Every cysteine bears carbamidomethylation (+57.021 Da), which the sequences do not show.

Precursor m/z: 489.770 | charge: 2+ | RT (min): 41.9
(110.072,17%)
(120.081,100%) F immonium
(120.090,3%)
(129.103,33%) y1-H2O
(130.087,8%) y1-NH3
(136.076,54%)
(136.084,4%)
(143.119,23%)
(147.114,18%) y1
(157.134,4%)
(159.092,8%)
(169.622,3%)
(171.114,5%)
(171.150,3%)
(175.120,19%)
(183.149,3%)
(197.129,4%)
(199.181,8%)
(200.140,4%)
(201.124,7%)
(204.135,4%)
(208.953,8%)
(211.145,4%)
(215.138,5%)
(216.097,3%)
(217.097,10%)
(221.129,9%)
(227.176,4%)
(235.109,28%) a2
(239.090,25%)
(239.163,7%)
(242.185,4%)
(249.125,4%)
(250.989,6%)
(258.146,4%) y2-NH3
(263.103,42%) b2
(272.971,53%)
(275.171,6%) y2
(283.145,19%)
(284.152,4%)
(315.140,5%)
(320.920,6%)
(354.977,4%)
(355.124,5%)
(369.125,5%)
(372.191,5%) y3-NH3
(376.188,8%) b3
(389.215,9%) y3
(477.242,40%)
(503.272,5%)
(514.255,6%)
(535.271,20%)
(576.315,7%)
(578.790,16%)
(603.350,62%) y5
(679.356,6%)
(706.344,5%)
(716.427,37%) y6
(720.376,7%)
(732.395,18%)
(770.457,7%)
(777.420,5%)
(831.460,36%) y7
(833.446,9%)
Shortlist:
#1 FDILTNQK (90%)
Mods: none | Calculated mass: 977.5182 Da | Intensity explained: 43% | Backbone bonds with an ion: 6 of 7 | Order taken from the database: L4-T5

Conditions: Source species: Homo sapiens. Note that fragmentation was by HCD.